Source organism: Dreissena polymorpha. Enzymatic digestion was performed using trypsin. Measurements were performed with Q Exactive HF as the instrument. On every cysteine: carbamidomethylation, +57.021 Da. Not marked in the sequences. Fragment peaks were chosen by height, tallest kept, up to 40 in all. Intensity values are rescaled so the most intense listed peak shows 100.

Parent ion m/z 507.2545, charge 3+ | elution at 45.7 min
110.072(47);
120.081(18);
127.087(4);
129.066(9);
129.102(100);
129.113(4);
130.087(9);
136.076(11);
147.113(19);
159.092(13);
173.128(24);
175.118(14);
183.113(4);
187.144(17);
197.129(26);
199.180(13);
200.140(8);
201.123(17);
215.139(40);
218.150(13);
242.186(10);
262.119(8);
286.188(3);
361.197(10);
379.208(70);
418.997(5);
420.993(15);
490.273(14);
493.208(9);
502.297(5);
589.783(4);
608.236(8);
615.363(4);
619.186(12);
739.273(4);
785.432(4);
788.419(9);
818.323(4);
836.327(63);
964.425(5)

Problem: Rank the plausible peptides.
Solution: EIVTLKPMDCDAK (prob. 99%)

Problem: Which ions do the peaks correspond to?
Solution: 147.113 -> y1, 218.150 -> y2, 493.208 -> y4, 608.236 -> y5, 739.273 -> y6, 836.327 -> y7, 964.425 -> y8, 589.783 -> y10^2, 129.102 -> y1-H2O, 130.087 -> y1-NH3, 200.140 -> y2-H2O, 201.123 -> y2-NH3, 818.323 -> y7-H2O, 215.139 -> a2, 619.186 -> int PMDCD